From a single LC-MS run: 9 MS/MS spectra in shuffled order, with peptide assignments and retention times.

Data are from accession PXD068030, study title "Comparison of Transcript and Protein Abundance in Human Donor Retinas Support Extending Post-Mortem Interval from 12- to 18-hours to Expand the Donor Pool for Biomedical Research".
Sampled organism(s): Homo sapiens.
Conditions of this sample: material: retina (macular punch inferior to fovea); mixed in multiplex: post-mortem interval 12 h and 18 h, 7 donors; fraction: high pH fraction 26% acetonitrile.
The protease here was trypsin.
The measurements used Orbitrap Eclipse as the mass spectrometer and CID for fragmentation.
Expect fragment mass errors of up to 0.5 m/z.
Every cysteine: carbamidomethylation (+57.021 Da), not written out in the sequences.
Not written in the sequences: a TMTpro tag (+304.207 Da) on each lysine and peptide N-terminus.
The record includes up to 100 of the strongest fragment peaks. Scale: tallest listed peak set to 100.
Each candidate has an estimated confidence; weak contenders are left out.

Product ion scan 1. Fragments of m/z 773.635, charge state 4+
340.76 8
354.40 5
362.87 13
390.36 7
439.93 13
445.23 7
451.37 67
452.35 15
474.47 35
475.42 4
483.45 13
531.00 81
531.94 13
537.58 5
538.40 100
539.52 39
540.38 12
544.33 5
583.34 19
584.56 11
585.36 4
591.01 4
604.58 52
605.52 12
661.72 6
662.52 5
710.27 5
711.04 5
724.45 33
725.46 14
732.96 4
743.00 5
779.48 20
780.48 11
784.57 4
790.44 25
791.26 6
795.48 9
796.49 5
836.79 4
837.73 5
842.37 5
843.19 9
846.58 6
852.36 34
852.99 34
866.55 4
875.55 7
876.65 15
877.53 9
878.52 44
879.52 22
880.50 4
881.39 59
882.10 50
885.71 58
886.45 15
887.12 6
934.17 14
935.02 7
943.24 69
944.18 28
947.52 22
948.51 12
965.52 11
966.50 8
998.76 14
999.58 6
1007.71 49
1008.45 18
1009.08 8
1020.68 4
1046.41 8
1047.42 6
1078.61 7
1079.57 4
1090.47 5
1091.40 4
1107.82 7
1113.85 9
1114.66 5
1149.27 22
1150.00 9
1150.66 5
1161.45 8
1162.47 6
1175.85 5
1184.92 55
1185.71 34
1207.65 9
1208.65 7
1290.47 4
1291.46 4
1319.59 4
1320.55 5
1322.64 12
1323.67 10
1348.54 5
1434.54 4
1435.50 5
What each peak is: 538.40 -> y2, 943.24 -> y13++, 451.37 -> y1, 885.71 -> y12++, 1184.92 -> b18++, 1007.71 -> y14++, 878.52 -> b5, 539.52 -> y2 isotope, 724.45 -> y3, 1149.27 -> b17++, 947.52 -> b6-H2O, 879.52 -> b5 isotope, 779.48 -> b4, 583.34 -> b2, 876.65 -> y12-H2O++, 452.35 -> y1 isotope, 725.46 -> y3 isotope, 934.17 -> y13-H2O++, 483.45 -> b6++, 362.87 -> y3++, 439.93 -> b5++, 1322.64 -> b9, 948.51 -> b6-H2O isotope, 965.52 -> b6, 780.48 -> b4 isotope, 1323.67 -> b9 isotope, 1207.65 -> b8, 1113.85 -> b16++, 795.48 -> y4, 340.76 -> b3++, 966.50 -> b6 isotope, 1078.61 -> b7, 1208.65 -> b8 isotope, 1150.66 -> y7-NH3, 796.49 -> y4 isotope, 1079.57 -> b7 isotope, 1020.68 -> b15++, 866.55 -> y5
Match: DYPVVSIEDPFDQDDWAAWSK, probability 99%
RT (min): 102.3

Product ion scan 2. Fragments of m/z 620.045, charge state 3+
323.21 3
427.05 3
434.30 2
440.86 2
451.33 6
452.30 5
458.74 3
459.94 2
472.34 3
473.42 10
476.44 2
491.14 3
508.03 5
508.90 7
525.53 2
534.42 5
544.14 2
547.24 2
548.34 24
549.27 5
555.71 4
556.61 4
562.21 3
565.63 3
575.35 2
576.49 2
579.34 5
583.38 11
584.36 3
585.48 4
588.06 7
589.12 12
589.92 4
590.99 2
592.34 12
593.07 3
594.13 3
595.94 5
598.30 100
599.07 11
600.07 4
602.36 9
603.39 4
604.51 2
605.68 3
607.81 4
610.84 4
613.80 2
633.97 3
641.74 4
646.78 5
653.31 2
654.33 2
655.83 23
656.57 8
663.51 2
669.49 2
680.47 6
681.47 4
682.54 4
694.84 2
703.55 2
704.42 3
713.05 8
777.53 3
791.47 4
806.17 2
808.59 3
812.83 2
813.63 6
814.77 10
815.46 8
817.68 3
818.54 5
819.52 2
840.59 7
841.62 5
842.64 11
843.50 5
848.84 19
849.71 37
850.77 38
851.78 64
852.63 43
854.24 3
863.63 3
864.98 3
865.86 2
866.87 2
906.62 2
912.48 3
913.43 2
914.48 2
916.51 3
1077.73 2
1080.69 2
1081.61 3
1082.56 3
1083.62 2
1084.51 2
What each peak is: 598.30 -> y5++, 548.34 -> y2, 655.83 -> b7++, 592.34 -> b3, 451.33 -> y1, 549.27 -> y2 isotope, 791.47 -> b5, 663.51 -> b4
Match: ESAAQSKPK, probability 99%
RT (min): 27.6

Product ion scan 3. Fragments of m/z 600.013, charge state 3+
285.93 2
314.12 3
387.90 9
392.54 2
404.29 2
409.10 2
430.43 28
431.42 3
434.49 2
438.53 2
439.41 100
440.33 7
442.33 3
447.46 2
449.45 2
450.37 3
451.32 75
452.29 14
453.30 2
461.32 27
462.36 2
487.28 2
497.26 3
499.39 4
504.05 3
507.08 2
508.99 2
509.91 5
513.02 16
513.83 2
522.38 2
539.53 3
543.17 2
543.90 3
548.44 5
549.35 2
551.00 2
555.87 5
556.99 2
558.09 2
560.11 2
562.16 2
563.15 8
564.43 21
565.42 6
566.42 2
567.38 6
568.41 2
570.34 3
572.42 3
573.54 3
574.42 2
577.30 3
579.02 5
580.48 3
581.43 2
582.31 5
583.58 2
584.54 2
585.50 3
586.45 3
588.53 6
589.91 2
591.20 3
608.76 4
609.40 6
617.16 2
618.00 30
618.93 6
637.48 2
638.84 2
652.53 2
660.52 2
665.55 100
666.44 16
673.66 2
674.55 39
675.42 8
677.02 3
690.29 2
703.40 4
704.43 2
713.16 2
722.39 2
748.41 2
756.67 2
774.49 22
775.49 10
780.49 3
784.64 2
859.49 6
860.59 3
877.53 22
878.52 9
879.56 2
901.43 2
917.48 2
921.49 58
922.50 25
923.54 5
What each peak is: 439.41 -> y5++, 665.55 -> y3, 451.32 -> y1, 921.49 -> b6, 674.55 -> b10++, 618.00 -> b9++, 430.43 -> y5-H2O++, 461.32 -> b6++, 922.50 -> b6 isotope, 774.49 -> b5, 877.53 -> y5, 564.43 -> y2, 513.02 -> y6++, 666.44 -> y3 isotope, 452.29 -> y1 isotope, 775.49 -> b5 isotope, 387.90 -> b5++, 878.52 -> y5 isotope, 565.42 -> y2 isotope, 703.40 -> b4, 780.49 -> y4, 704.43 -> b4 isotope
Match: ETPAAFPDTIK, probability 99%
RT (min): 59.6

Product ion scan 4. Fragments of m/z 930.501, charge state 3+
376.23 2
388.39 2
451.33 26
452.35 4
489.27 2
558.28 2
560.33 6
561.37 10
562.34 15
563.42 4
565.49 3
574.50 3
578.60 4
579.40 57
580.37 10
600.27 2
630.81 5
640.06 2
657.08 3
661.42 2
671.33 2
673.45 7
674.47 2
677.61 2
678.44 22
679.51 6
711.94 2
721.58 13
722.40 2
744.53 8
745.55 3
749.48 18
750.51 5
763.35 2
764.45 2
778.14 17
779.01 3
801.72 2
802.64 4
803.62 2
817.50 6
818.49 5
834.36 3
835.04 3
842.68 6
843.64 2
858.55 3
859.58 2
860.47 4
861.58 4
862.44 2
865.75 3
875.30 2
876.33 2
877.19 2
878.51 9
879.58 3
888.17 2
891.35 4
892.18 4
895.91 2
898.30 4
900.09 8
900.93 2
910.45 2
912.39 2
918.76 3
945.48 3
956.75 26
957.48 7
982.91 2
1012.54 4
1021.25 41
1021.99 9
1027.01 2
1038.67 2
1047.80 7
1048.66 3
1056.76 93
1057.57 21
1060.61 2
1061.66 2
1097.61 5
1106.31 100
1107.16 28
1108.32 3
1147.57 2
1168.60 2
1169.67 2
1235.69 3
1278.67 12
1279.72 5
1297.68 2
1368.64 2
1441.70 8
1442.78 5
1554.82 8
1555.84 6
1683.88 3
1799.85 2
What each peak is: 1106.31 -> b18++, 1056.76 -> b17++, 579.40 -> y2, 1021.25 -> b16++, 451.33 -> y1, 956.75 -> b15++, 678.44 -> y3, 749.48 -> y4, 778.14 -> b12++, 562.34 -> y2-NH3, 721.58 -> b11++, 1278.67 -> b10, 580.37 -> y2 isotope, 561.37 -> y2-H2O, 878.51 -> y5, 744.53 -> b5, 1554.82 -> b12, 1441.70 -> b11, 900.09 -> b14++, 673.45 -> b4, 679.51 -> y3 isotope, 560.33 -> b3, 1555.84 -> b12 isotope, 1442.78 -> b11 isotope, 1279.72 -> b10 isotope, 750.51 -> y4 isotope, 860.47 -> y5-H2O, 452.35 -> y1 isotope, 563.42 -> y2-NH3 isotope, 1235.69 -> y8, 745.55 -> b5 isotope, 945.48 -> b7, 858.55 -> b6, 1683.88 -> b13, 879.58 -> y5 isotope, 1147.57 -> b9, 661.42 -> y3-NH3, 1060.61 -> b8, 674.47 -> b4 isotope, 376.23 -> b1, 859.58 -> b6 isotope, 489.27 -> b2
Match: ALALANSDSMYIEDLEAVQK, probability 99%
RT (min): 90.0

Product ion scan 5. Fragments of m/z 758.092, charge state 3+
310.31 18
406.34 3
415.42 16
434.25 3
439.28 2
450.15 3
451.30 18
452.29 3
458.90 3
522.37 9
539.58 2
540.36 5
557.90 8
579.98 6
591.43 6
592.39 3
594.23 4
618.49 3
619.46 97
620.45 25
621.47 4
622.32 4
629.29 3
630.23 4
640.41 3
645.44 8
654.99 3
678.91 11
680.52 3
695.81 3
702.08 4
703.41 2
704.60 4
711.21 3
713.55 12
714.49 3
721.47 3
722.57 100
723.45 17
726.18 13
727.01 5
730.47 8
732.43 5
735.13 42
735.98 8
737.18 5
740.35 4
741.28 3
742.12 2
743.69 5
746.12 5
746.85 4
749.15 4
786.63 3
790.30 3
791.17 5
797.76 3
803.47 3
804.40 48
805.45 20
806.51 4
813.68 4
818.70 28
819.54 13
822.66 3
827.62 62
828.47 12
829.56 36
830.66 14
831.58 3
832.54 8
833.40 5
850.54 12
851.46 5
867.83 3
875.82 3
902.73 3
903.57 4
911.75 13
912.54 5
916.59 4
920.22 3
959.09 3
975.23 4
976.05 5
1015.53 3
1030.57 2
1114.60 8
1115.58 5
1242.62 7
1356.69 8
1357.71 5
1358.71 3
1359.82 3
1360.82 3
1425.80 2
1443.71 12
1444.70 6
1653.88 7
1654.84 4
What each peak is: 722.57 -> b10++, 619.46 -> y3, 827.62 -> b12++, 804.40 -> b4, 735.13 -> y11++, 829.56 -> y5, 818.70 -> b12-H2O++, 620.45 -> y3 isotope, 805.45 -> b4 isotope, 310.31 -> y3++, 451.30 -> y1, 415.42 -> y5++, 830.66 -> y5 isotope, 911.75 -> b14++ or y14-NH3++, 726.18 -> y11-H2O++, 1443.71 -> b10, 713.55 -> b10-H2O++, 678.91 -> b9++, 522.37 -> y2, 1114.60 -> b7, 1356.69 -> b9, 557.90 -> b7++, 1653.88 -> b12, 1242.62 -> b8, 579.98 -> y8++, 1444.70 -> b10 isotope, 1357.71 -> b9 isotope, 1115.58 -> b7 isotope, 732.43 -> y4, 916.59 -> y6, 1654.84 -> b12 isotope, 594.23 -> b2, 434.25 -> b1, 452.29 -> y1 isotope, 1015.53 -> b6, 1030.57 -> y7
Match: ECPIPNVQNSPIPAK, probability 99%
RT (min): 59.5

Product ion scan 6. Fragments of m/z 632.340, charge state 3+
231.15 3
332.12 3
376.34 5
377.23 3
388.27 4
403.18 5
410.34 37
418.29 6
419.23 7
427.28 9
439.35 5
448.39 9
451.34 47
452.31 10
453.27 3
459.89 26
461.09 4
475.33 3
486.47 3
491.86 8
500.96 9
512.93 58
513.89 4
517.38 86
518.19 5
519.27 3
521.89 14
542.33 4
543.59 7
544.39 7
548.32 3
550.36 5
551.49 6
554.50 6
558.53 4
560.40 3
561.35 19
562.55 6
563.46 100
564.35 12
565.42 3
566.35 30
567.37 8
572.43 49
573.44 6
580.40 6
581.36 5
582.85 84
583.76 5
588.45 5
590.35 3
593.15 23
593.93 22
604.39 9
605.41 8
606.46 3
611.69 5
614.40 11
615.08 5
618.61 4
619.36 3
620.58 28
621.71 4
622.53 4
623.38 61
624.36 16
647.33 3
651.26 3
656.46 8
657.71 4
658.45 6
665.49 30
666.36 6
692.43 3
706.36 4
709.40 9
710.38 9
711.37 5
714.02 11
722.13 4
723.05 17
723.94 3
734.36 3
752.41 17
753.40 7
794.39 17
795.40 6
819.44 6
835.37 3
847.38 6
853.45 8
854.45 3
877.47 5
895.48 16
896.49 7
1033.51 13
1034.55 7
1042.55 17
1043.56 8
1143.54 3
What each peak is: 563.46 -> b8-H2O++, 623.38 -> y3, 512.93 -> b7-H2O++, 572.43 -> b8++, 451.34 -> y1, 665.49 -> b10++, 566.35 -> y2, 794.39 -> b5, 1042.55 -> b7, 723.05 -> b11++, 752.41 -> y4, 624.36 -> y3 isotope, 895.48 -> b6, 521.89 -> b7++, 714.02 -> b11-H2O++, 452.31 -> y1 isotope, 500.96 -> y6++, 427.28 -> y5++, 448.39 -> b6++, 567.37 -> y2 isotope, 853.45 -> y5, 1043.56 -> b7 isotope, 896.49 -> b6 isotope, 753.40 -> y4 isotope, 795.40 -> b5 isotope, 877.47 -> b6-H2O, 376.34 -> b1, 475.33 -> b2, 1143.54 -> b8, 647.33 -> b4, 734.36 -> y4-H2O, 590.35 -> b3, 548.32 -> y2-H2O, 854.45 -> y5 isotope
Match: AVDGFTFTEGDK, probability 99%
RT (min): 65.0

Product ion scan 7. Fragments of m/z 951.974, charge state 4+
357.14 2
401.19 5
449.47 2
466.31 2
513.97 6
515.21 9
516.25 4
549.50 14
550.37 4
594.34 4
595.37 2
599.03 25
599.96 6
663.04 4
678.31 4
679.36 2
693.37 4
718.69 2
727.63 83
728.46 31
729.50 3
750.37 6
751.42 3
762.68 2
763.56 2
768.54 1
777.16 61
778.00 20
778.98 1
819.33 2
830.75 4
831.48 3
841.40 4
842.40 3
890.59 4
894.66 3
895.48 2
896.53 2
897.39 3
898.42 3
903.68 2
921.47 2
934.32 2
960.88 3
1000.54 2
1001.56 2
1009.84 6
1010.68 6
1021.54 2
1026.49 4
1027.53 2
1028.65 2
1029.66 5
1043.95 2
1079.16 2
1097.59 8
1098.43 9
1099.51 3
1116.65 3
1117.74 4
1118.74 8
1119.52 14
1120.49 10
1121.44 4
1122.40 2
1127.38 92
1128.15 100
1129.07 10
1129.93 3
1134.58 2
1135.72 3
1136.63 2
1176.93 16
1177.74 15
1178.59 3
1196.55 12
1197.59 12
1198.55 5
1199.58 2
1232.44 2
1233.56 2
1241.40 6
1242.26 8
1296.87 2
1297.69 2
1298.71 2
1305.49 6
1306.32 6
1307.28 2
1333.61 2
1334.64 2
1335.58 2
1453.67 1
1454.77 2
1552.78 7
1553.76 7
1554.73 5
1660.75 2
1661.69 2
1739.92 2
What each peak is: 1127.38 -> y20++, 727.63 -> b10++, 777.16 -> b11++, 599.03 -> b8++, 1176.93 -> y21++, 549.50 -> b7++, 1119.52 -> y8, 1196.55 -> b8, 1120.49 -> y8 isotope, 515.21 -> y4, 1097.59 -> b7, 1553.76 -> b11 isotope, 1552.78 -> b11, 750.37 -> b4, 401.19 -> y3, 1026.49 -> b6, 594.34 -> b2, 678.31 -> y5, 841.40 -> y6, 693.37 -> b3, 516.25 -> y4 isotope, 894.66 -> y15++, 842.40 -> y6 isotope, 897.39 -> b5, 751.42 -> b4 isotope, 595.37 -> b2 isotope, 1333.61 -> y10, 1027.53 -> b6 isotope, 679.36 -> y5 isotope, 1454.77 -> b10 isotope, 1453.67 -> b10
Match: ECVGFEAVQEVPVGLVQPASATLYDYYNPER, probability 99%
RT (min): 97.9

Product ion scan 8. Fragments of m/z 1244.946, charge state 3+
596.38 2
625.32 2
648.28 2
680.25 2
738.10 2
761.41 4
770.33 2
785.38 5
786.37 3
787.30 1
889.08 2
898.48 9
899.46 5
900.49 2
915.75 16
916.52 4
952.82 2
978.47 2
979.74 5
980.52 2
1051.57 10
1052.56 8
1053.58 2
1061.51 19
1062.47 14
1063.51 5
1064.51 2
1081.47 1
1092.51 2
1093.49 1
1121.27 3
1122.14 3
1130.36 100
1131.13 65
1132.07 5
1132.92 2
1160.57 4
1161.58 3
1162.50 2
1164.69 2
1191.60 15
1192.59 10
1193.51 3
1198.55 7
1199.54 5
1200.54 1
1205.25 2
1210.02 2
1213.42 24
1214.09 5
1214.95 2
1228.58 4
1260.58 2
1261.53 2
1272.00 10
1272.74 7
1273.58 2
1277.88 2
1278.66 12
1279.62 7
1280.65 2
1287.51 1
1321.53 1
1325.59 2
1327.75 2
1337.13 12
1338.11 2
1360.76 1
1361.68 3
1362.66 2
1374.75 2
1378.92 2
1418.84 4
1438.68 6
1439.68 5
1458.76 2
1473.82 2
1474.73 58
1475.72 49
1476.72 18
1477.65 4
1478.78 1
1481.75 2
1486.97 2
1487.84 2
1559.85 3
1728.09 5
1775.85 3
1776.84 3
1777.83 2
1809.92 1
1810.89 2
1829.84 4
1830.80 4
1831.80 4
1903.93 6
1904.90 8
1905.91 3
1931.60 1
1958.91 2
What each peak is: 1130.36 -> y19++, 1474.73 -> b11 or b24++, 1061.51 -> y8, 915.75 -> y15++, 1191.60 -> b8, 1062.47 -> y8 isotope, 1278.66 -> b9, 1337.13 -> b22++, 1272.00 -> y22++, 1192.59 -> b8 isotope, 898.48 -> y7, 1904.90 -> b15 isotope, 1279.62 -> b9 isotope, 1903.93 -> b15, 785.38 -> y6, 899.46 -> y7 isotope, 1160.57 -> y9, 1830.80 -> y15 isotope, 1829.84 -> y15, 761.41 -> b4, 1776.84 -> b14 isotope, 786.37 -> y6 isotope, 1161.58 -> y9 isotope, 1775.85 -> b14
Match: EDVLGCNVSPVPGFQPQDESLVYLCYTVSR, probability 99%
RT (min): 97.1

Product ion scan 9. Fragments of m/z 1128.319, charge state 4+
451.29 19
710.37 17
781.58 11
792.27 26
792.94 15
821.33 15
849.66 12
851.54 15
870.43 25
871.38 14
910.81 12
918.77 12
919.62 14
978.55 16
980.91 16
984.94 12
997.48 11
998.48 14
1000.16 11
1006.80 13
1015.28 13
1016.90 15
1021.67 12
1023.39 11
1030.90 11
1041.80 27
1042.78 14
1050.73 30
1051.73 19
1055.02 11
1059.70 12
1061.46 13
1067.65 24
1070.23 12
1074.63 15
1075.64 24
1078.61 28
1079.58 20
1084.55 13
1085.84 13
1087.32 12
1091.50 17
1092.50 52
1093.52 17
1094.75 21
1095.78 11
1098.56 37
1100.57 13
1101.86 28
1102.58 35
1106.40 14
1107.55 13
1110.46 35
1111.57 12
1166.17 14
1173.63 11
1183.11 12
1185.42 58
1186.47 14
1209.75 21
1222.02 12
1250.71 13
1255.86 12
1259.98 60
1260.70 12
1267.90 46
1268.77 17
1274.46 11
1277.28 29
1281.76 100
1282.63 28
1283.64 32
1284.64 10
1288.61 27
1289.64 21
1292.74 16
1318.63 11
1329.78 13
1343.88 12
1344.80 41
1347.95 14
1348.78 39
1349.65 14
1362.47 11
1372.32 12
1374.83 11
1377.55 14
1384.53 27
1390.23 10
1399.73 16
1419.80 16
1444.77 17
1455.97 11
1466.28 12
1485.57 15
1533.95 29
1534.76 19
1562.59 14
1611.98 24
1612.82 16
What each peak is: 1185.42 -> b20++, 1092.50 -> b18++, 1348.78 -> b23++, 1102.58 -> y6, 1533.95 -> b27++, 1041.80 -> b17++, 1384.53 -> b24++, 1288.61 -> y7, 870.43 -> b14++, 1611.98 -> b29++, 1289.64 -> y7 isotope, 451.29 -> y1, 710.37 -> y3, 1444.77 -> y9, 1419.80 -> b25++, 1562.59 -> b28++, 1084.55 -> y6-H2O
Match: IQAEHSESGQLVGVDLNTGEPMVAAEVGVWDNYCVK, probability 99%
RT (min): 109.8